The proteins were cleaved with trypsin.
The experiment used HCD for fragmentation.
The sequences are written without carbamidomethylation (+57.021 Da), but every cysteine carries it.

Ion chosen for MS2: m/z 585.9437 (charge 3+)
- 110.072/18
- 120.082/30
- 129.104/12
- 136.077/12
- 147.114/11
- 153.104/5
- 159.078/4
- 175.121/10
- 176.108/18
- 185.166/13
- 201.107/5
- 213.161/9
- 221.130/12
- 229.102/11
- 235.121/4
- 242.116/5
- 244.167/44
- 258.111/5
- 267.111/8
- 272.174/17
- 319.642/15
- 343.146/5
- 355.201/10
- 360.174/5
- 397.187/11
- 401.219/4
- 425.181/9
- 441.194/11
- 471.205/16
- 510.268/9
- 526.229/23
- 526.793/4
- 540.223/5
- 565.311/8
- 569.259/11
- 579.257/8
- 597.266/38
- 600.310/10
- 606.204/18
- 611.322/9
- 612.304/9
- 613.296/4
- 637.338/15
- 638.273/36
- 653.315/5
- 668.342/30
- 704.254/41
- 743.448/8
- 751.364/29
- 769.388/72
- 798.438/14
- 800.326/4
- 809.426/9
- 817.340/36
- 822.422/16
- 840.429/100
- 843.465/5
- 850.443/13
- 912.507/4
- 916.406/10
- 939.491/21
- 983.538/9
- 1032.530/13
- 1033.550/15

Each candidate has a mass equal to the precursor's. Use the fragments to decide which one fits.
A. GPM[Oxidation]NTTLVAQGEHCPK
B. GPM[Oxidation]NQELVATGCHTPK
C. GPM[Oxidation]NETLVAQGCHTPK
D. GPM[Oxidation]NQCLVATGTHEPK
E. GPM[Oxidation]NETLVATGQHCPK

Select D (GPM[Oxidation]NQCLVATGTHEPK). Matched b and y ion counts: 2 for A, 2 for B, 2 for C, 12 for D and 2 for E.

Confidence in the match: very high
Matched peaks: y1 = 147.114, y2 = 244.167, y4 = 510.268, y5 = 611.322, y6 = 668.342, y7 = 769.388, y8 = 840.429, y9 = 939.491, y10 2+ = 526.793, b6 = 704.254, b7 = 817.340, b8 = 916.406, y1-H2O = 129.104, y3-H2O = 355.201, y8-H2O = 822.422, internal TG = 159.078, internal LV-CO = 185.166, internal LV = 213.161, internal HE = 267.111, internal TGTH = 397.187, internal GTHE = 425.181, H immonium = 110.072